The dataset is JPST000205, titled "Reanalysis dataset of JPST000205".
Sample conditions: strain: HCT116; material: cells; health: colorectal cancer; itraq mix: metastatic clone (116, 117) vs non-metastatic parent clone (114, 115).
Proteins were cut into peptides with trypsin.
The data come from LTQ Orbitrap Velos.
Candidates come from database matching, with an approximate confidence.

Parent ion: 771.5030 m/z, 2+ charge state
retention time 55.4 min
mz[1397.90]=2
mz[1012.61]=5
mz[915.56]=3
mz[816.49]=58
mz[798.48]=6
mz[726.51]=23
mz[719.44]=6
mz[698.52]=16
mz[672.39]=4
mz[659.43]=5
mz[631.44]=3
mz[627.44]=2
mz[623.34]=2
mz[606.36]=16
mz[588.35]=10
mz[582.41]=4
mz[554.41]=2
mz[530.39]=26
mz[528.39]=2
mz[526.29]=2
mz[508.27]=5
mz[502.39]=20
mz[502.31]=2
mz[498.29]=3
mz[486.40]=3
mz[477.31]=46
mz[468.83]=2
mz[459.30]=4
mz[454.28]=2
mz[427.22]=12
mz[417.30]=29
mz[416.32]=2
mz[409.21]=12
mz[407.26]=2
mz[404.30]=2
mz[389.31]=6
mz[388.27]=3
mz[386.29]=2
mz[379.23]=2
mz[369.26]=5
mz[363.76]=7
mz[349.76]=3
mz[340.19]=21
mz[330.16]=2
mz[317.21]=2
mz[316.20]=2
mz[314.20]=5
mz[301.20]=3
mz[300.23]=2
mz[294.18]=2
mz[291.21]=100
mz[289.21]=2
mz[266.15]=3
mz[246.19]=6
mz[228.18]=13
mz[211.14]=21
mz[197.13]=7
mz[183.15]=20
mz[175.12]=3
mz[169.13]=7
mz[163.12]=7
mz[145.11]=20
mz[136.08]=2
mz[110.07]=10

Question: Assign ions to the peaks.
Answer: {"y1": 291.21, "y3": 477.31, "y4": 606.36, "y5": 719.44, "y6": 816.49, "y7": 915.56, "y8": 1012.61, "b1": 417.30, "b2": 530.39, "b3": 627.44, "b4": 726.51, "b6^2": 468.83, "y3-18": 459.30, "y4-18": 588.35, "y6-18": 798.48, "y8-17^2": 498.29, "a1": 389.31, "a2": 502.39, "a4": 698.52, "PV-28 internal": 169.13, "LP-28 internal": 183.15, "PV internal": 197.13, "LP internal": 211.14, "PVP internal": 294.18, "LES internal": 330.16, "PLE internal": 340.19, "LPVP internal": 407.26, "PLES internal": 427.22, "PLESV internal": 526.29, "PVPLES internal": 623.34, "intact tag": 145.11}

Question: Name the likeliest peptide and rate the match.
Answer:
  [iTRAQ4plex]-K[iTRAQ4plex]LPVPLESVK[iTRAQ4plex] [99%]

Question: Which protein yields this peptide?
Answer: RANBP2-like and GRIP domain-containing protein 1 (RGPD1, P0DJD0), residues 725 to 734 (other genes whose proteins hold it: 6).